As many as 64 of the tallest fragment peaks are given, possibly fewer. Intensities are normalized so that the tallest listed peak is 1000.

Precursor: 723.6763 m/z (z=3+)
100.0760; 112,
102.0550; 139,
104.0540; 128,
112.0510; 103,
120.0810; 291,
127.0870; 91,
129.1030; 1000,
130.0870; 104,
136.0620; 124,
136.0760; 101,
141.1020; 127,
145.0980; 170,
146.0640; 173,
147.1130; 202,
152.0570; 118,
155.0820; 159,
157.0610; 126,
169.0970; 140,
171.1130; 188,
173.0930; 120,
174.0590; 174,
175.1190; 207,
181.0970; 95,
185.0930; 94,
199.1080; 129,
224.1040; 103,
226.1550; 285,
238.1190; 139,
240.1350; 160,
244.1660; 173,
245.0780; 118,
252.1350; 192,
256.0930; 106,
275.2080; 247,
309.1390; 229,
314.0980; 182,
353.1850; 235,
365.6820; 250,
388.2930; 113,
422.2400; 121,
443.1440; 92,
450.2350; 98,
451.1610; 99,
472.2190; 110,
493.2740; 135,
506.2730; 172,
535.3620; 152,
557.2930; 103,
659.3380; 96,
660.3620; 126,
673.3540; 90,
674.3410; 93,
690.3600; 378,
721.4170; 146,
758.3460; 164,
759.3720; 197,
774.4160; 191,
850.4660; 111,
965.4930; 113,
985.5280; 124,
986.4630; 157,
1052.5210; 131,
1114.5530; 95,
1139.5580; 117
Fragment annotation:
- y1, 147.11
- y2, 275.21
- y3, 388.29
- y4, 535.36
- y6, 721.42
- y7, 850.47
- y8, 965.49
- y9, 1052.52
- y10, 1139.56
- b2, 199.11
- b4, 451.16
- b7, 758.35
- y1-H2O, 129.10
- y1-NH3, 130.09
- b2-H2O, 181.10
- b3-H2O, 252.14
- b4-H3PO4, 353.19
- b5-H3PO4, 450.24
- b8-H3PO4, 774.42
- a2, 171.11
- PPIN internal, 422.24
- PPINA internal, 493.27
- E immonium, 102.06
- F immonium, 120.08
Likeliest peptide: TPAT(+79.97)PPINASSSDEADFIKK
P(correct): 60%
Also possible: T(+79.97)PATPPINASSSDEADFIKK (35%)
From protein: Uncharacterized protein (NCU06588, Q7S8M6); Protein positions: 142-161; Species: Neurospora crassa

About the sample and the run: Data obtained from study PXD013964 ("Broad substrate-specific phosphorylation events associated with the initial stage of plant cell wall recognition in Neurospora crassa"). Sample species: Neurospora crassa. The study asks how Neurospora crassa changes protein phosphorylation in the first minutes after sensing plant cell wall-related sugars. Sucrose-grown wild-type mycelium was starved briefly, then shifted for 2 min to D-galacturonic acid plus L-rhamnose, D-glucose, D-xylose, cellobiose or glucomannodextrins, or kept for 1 h without carbon, with 4 biological replicates. Global proteome and IMAC-enriched phosphoproteome were measured label-free. The sample: strain: FGSC 2489; genotype: wild type; medium: Vogel's salts, pre-grown on 2% sucrose; treatment: D-galacturonic acid + L-rhamnose; dose: 1 mM each; time: 2 minute; extract: IMAC phosphopeptide enrichment. Digested with trypsin. Spectra were acquired on Q Exactive.